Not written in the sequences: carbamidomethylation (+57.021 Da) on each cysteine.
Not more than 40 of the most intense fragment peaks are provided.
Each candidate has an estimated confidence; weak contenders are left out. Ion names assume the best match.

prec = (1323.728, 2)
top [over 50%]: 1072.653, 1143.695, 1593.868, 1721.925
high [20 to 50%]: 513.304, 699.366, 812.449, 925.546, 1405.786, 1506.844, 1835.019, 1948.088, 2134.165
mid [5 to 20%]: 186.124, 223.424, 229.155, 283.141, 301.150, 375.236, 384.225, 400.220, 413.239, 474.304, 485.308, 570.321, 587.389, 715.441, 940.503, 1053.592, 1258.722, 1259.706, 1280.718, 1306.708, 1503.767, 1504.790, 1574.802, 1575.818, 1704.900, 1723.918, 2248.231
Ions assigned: 375.236 (y3); 474.304 (y4); 587.389 (y5); 715.441 (y7); 1072.653 (y10); 1143.695 (y11); 1258.722 (y12); 1405.786 (y13); 1506.844 (y14); 1593.868 (y15); 1721.925 (y16); 1835.019 (y17); 1948.088 (y18); 2134.165 (y20); 186.124 (b2); 301.150 (b3); 400.220 (b4); 513.304 (b5); 570.321 (b6); 699.366 (b7); 812.449 (b8); 925.546 (b9); 1053.592 (b10); 1503.767 (b14); 1574.802 (b15); 1704.900 (y16-NH3); 283.141 (b3-H2O); 485.308 (a5); 413.239 (int(IGEL)); 1575.818 (b15 iso1)
First choice: GKDVIGELIQSTFDAPLFGALVTVR
Probability: 99%
Modified residues: none
Theoretical neutral mass: 2645.4429 Da
Matched intensity: 92%

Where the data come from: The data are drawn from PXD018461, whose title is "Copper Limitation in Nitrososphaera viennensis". Species sampled: Nitrososphaera viennensis EN76. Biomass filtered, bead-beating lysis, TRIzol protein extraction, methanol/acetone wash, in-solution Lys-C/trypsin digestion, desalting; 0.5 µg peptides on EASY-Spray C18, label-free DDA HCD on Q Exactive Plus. Experimental condition: strain: EN76; material: cells; treatment: copper limitation (TETA chelator); time: 13 days; extract: TRIzol protein extract. The peptides result from digestion with trypsin. MS used: Q Exactive Plus. Fragments with a clear isotope pattern were recalculated as singly charged ions.